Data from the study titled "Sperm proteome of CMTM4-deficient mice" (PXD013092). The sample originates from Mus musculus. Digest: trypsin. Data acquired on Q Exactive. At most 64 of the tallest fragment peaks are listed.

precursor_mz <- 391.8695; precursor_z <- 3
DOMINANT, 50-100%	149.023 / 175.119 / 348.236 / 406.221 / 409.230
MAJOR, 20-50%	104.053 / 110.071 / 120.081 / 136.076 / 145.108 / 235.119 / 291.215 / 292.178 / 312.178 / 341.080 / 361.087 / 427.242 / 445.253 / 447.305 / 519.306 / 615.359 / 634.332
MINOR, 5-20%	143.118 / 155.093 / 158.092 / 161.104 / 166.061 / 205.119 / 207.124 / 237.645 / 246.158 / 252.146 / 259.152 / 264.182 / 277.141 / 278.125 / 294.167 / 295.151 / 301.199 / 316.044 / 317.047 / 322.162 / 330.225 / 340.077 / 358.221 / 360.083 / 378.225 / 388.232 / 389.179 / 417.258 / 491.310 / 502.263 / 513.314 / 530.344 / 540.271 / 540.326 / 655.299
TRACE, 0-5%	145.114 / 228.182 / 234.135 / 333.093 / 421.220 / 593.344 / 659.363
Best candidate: (itraq4)-FNIDMPHR
Confidence: very strong, 99%
Modified residues: an iTRAQ 4-plex tag on the N-terminus; Calculated mass: 1172.5882 Da; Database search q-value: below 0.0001; Species: Mus musculus; Neutral mass: 1172.587 Da
Peak assignments:
175.119	y1
312.178	y2
409.230	y3
205.119	y3++
540.271	y4
655.299	y5
292.178	b1
406.221	b2
519.306	b3
634.332	b4
158.092	y1-NH3
294.167	y2-H2O
295.151	y2-NH3
264.182	a1
378.225	a2
491.310	a3
207.124	int. PH-CO
235.119	int. PH
104.053	imm. M
110.071	imm. H
120.081	imm. F
145.108	whole tag